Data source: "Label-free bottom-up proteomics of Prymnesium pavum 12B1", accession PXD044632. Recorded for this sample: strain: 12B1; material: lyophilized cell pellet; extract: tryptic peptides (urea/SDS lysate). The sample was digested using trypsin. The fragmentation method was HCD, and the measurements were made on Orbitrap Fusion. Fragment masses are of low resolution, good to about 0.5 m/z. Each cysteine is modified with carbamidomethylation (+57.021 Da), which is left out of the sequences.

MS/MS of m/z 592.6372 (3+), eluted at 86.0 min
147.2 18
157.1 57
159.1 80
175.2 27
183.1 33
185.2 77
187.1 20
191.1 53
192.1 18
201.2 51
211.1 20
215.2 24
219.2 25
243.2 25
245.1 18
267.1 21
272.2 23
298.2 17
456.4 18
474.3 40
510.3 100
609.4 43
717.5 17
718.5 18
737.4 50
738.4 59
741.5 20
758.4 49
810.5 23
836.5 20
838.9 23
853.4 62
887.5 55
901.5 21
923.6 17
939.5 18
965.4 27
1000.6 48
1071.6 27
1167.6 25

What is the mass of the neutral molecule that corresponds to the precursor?
Computed: 1774.890 Da. Method: (m/z − 1.00728) × 3.

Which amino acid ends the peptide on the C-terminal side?
It is arginine (R).

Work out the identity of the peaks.
175.2 = y1 +R | 510.3 = y4 +STF | 609.4 = y5 +V | 738.4 = y6 +E | 853.4 = y7 +D | 838.9 = y14++ | 456.4 = b4 | 737.4 = b7 +PLA | 923.6 = b8 +W | 1167.6 = b10 +DE | 157.1 = y1-H2O | 211.1 = b2-H2O | 201.2 = a2 | 272.2 = a3 | 159.1 = imm W

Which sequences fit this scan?
1. VEARPLAWDEVSTFR	99%

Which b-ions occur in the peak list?
b4, b7, b8 and b10.